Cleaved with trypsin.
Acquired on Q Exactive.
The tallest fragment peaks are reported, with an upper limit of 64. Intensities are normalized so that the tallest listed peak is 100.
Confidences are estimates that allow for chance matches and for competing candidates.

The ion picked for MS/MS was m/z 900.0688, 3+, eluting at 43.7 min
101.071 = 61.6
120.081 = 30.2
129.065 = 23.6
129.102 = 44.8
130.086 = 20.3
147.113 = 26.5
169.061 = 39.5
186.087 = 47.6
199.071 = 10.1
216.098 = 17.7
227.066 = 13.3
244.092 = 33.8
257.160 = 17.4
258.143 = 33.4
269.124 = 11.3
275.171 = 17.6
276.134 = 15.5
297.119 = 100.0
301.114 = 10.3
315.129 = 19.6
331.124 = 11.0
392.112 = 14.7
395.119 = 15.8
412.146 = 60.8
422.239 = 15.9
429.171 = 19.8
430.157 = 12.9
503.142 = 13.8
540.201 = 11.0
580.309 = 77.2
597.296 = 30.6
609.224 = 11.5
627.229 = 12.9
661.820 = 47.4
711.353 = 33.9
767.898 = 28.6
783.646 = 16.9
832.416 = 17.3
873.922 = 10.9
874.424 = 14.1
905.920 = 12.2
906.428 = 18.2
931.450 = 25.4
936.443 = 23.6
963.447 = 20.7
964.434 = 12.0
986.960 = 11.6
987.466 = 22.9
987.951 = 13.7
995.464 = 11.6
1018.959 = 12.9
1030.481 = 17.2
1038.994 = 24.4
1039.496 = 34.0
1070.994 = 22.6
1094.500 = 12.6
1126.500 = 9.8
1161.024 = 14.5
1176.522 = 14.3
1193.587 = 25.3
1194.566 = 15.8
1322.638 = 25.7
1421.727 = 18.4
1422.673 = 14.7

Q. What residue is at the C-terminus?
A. The residue is lysine (K).

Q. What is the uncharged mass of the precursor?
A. The value is 2697.185 Da, the product of (m/z − 1.00728) and 3.

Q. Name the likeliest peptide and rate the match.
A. EGQDQSQDM[+15.9949]ELVETRPSGDGTFQK
ID confidence: very high, 99%

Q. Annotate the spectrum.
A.
ion	m/z
imm Q	101.071
imm F	120.081
y1-18	129.102
y1-17	130.086
y1	147.113
b2-18	169.061
internal-GQ	186.087
internal-QS	216.098
internal-QD	244.092
y2-18	257.160
y2-17	258.143
y2	275.171
internal-FQ	276.134
b3-18	297.119
internal-GQD	301.114
b3	315.129
internal-DQS	331.124
internal-DM[+15.9949]E	392.112
b4-18	412.146
y3	422.239
internal-GQDQ	429.171
b4	430.157
b5-18	540.201
y5	580.309
y11^2	597.296
b6-18	627.229
y12^2	661.820
y13^2	711.353
y14^2	767.898
y15^2	832.416
y17-64^2	931.450
y9	936.443
y17^2	963.447
y18-17^2	1018.959
y19-64^2	1038.994
y19-64^2 isotope	1039.496
y19^2	1070.994
y20-17^2	1126.500
y11	1193.587
y12	1322.638

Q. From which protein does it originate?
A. MHC class I antigen (SLA-2, A0A7R8RIF5), residues 248 to 271.